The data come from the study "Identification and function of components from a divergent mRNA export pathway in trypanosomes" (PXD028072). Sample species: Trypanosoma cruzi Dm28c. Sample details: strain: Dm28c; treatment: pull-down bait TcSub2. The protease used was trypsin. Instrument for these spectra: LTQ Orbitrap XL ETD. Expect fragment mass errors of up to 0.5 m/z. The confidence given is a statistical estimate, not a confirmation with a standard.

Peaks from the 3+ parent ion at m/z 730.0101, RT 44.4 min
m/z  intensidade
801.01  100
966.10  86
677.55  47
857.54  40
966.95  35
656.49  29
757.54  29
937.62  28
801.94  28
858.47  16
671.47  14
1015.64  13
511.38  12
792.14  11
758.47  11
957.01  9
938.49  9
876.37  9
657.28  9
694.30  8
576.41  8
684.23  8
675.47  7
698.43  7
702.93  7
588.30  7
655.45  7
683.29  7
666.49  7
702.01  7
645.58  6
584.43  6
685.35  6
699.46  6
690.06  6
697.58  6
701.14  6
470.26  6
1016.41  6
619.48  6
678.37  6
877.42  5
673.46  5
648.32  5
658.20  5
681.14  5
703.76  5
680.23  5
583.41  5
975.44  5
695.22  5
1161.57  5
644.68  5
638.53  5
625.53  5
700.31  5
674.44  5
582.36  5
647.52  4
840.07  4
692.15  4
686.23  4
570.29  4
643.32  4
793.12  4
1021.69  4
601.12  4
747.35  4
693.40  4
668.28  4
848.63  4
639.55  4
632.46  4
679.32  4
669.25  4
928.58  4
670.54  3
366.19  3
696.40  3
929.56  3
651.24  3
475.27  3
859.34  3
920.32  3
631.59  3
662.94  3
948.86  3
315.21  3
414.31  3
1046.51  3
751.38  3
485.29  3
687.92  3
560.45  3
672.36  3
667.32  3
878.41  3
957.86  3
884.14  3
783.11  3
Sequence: SAVGC[Carbamidomethyl]LSSDC[Carbamidomethyl]PFSHTAPPAVK
Estimated confidence: 99%
Molecular formula: C93H146N26O31S2
Theoretical neutral mass: 2187.0089 Da
Error: -0.2 ppm
Matched intensity: 48%
Bonds covered: 10 of 20
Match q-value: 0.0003
Protein's organism: Trypanosoma cruzi
Neutral mass: 2187.008 Da
Labelled peaks:
- 801.01: y15²⁺
- 966.10: y18²⁺
- 677.55: y19³⁺
- 857.54: y16²⁺
- 656.49: y12²⁺
- 757.54: y14²⁺
- 937.62: y17²⁺
- 671.47: y19-H2O³⁺
- 1015.64: y19²⁺
- 511.38: y5
- 792.14: y15-H2O²⁺
- 957.01: y18-H2O²⁺
- 588.30: b6
- 582.36: y6
- 475.27: b5
- 315.21: b4
- 414.31: y4